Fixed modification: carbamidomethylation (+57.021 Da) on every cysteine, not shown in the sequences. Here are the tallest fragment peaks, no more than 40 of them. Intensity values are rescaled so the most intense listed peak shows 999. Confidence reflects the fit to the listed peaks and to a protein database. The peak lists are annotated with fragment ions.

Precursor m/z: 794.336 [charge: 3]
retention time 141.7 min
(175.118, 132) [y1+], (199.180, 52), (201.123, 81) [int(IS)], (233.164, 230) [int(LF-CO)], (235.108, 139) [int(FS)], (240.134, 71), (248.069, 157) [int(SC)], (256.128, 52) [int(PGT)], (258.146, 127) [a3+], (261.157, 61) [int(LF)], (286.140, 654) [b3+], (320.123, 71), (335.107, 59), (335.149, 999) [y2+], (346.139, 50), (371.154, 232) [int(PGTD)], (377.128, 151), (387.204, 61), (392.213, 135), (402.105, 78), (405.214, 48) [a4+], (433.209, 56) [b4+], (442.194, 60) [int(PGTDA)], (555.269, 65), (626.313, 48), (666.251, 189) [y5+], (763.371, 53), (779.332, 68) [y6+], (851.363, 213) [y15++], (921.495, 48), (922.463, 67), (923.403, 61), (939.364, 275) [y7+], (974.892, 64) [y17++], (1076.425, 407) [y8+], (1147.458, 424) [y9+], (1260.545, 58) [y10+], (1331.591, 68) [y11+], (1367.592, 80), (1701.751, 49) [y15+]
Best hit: GDLFSCPGTDALAHCISEDCR (prob. 99%)
Formula: C96H149N29O36S3; Theoretical neutral mass: 2379.9882 Da; Share of listed intensity explained: 81%; Cleavages seen: 12 of 20; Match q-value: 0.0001; Source protein: ADP-ribose glycohydrolase OARD1 (OARD1, H0YUB7); Protein's organism: Taeniopygia guttata

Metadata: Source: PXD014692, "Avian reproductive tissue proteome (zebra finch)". Source species: Taeniopygia guttata. Experimental condition: run type: fraction series; extract: RIPA buffer protein extract, SDS-PAGE in-gel tryptic digest. The digest was prepared with trypsin. For these measurements the instrument was Q Exactive and fragmentation was done by HCD.